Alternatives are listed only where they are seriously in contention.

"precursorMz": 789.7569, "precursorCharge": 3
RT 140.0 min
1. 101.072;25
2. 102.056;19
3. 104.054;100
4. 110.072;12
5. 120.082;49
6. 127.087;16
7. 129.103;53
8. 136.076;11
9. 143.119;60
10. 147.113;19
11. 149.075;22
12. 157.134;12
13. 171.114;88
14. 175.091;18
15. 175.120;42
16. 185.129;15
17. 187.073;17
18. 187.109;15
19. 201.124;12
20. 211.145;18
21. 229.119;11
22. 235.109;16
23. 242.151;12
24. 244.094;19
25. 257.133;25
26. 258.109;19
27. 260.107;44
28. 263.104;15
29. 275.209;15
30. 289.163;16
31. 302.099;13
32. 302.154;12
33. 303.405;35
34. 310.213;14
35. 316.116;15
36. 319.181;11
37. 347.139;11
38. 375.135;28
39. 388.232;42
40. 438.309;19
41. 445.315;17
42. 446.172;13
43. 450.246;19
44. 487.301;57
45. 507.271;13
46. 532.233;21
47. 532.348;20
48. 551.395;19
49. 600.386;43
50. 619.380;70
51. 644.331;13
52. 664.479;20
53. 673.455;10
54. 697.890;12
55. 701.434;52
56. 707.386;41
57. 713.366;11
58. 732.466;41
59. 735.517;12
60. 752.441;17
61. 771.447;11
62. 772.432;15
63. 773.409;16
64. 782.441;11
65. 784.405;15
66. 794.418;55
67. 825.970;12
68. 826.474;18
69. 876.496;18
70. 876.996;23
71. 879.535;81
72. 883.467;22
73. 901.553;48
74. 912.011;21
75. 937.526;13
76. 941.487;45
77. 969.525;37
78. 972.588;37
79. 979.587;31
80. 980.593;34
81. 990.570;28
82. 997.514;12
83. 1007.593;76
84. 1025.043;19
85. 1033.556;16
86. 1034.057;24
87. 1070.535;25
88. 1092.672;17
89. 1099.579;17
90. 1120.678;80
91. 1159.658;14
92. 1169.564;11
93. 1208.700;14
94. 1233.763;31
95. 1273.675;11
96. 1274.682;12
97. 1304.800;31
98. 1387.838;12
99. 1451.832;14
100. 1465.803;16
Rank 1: VAMQDATAQM[Oxidation]ALLQFISSGLKK
Certainty: confident
Also possible: none close
Molecular formula: C103H175N27O32S2 | Cleavages seen: 18 of 21 | Protein's organism: Drosophila melanogaster
Annotated peaks:
- immonium Q, 101.072
- immonium M, 104.054
- immonium F, 120.082
- y1-H2O, 129.103
- a2, 143.119
- y1, 147.113
- b2, 171.114
- y2, 275.209
- b3, 302.154
- internal-AQM[Oxidation], 347.139
- internal-MQD, 375.135
- y4, 445.315
- internal-AMQD, 446.172
- y5, 532.348
- y6, 619.380
- y7, 732.466
- y15++, 825.970
- y15++ isotope, 826.474
- y16++, 876.496
- y16++ isotope, 876.996
- y8, 879.535
- y17++, 912.011
- y18-CH4SO++, 937.526
- y18++, 969.525
- y9-NH3, 990.570
- y9, 1007.593
- y19-NH3++, 1025.043
- y19++, 1033.556
- y19++ isotope, 1034.057
- y10, 1120.678
- y11, 1233.763
- y12, 1304.800
- y13-CH4SO, 1387.838
- y13, 1451.832
Probably co-isolated: KPLVIIAEDIDGEALSTLVVNR, charge 3, m/z 789.12; its peaks: y1 175.120, y2 289.163, y3 388.232, b4 438.309, y4 487.301, b5 551.395, y5 600.386, b6 664.479, y6 701.434, b7 735.517, y8 901.553, y9 972.588, b9 979.587, b10 1092.672, y12 1273.675

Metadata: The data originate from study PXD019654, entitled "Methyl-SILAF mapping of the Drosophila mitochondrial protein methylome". Material from Drosophila melanogaster was analysed. For digestion, trypsin was used. Precursor fragmentation: HCD.